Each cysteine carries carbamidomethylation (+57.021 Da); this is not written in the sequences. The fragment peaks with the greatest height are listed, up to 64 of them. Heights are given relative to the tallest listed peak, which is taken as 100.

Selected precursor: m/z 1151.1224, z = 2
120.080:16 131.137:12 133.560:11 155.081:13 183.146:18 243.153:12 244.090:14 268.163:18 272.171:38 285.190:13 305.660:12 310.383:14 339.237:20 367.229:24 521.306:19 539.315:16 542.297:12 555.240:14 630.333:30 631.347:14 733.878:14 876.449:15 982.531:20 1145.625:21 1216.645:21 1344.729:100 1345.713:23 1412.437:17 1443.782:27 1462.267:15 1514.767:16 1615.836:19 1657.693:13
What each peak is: 272.171 y_2 +PR, 876.449 y_8, 1145.625 y_11 +GLV, 1216.645 y_12 +A, 1344.729 y_14 +GA, 1443.782 y_15 +V, 1615.836 y_17 +TA, 982.531 y_21-H2O^2, 268.163 internal PLG, 367.229 internal GVPL, 539.315 internal PLGVTA
Proposed sequence: YGVPLGVTAVGAAGLVYAAGIEPR
Reliability: highly likely, 90%
Molecular formula: C106H169N27O30 | Matched intensity: 48% | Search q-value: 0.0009 | Protein: Secreted protein (SCO3582, Q9X935) | Position in protein: 5-28 | Species: Streptomyces coelicolor | Measured neutral mass: 2300.230 Da

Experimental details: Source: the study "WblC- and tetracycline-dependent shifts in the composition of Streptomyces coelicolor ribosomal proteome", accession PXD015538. Taxon: Streptomyces coelicolor A3(2). Recorded for this sample: strain: A3(2); material: 70S ribosome fraction; genotype: wblC deletion mutant; treatment: tetracycline; dose: 0.25 µg/ml; time: 2 h. Proteins were proteolysed with trypsin. The measurements used Q Exactive as the mass spectrometer and HCD for fragmentation.